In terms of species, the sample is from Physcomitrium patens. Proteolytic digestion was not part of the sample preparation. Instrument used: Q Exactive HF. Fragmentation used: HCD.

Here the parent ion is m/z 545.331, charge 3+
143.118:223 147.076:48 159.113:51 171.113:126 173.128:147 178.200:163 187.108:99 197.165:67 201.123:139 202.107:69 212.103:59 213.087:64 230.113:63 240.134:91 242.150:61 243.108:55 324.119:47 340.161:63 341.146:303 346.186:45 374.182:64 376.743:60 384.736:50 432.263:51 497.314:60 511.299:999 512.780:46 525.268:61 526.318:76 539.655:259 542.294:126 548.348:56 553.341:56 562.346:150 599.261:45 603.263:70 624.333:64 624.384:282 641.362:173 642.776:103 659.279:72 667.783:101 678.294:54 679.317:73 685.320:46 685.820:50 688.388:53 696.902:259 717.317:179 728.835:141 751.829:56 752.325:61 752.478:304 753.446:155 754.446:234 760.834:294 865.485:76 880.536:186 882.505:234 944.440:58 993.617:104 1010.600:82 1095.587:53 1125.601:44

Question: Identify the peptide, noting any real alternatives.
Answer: KIDNAVLQKIPRAPA (99%)

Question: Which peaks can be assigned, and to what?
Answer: internal AV-28 at 143.12, internal AV at 171.11, y2 at 187.11, y3-18 at 240.13, internal LQ at 242.15, y7^2 at 376.74, y8-17^2 at 432.26, y9^2 at 497.31, y5 at 511.30, b5-17 at 525.27, prec-17^3 at 539.66, b5 at 542.29, b10-18^2 at 553.34, b10^2 at 562.35, b6-17 at 624.33, y6 at 624.38, b6 at 641.36, y13-17^2 at 688.39, y13^2 at 696.90, y7 at 752.48, y14^2 at 753.45, b7 at 754.45, b8-17 at 865.49, y8 at 880.54, b8 at 882.51, y9 at 993.62, b9 at 1010.60

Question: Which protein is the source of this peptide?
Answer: Reticulon-like protein (LOC112279908, A9TWT4), residues 221 to 235; the same sequence is also encoded elsewhere (other genes: 1).